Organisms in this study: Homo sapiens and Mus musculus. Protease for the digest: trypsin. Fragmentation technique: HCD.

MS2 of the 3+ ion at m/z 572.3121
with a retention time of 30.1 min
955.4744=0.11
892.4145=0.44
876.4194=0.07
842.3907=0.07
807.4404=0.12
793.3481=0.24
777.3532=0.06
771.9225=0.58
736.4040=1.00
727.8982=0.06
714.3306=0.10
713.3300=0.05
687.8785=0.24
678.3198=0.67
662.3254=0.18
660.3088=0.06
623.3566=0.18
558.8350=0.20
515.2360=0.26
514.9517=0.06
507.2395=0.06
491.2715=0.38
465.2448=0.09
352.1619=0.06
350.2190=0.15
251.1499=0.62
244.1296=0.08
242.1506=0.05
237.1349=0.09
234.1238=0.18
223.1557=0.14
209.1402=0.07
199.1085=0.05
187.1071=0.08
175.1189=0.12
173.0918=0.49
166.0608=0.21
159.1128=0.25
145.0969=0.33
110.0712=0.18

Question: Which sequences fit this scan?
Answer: TAAPEEPERLPLHVR
P(correct): 0.99

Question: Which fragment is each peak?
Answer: immonium H (110.07); a2 (145.10); b2 (173.09); y1 (175.12); int. HV-CO (209.14); int. LH-CO (223.16); int. HV (237.13); b3 (244.13); int. LH (251.15); int. LHV (350.22); y12 3+ (491.27); y13 3+ (514.95); y9 2+ (558.84); y10 2+ (623.36); y11 2+ (687.88); y12 2+ (736.40); y13 2+ (771.92); y14 2+ (807.44)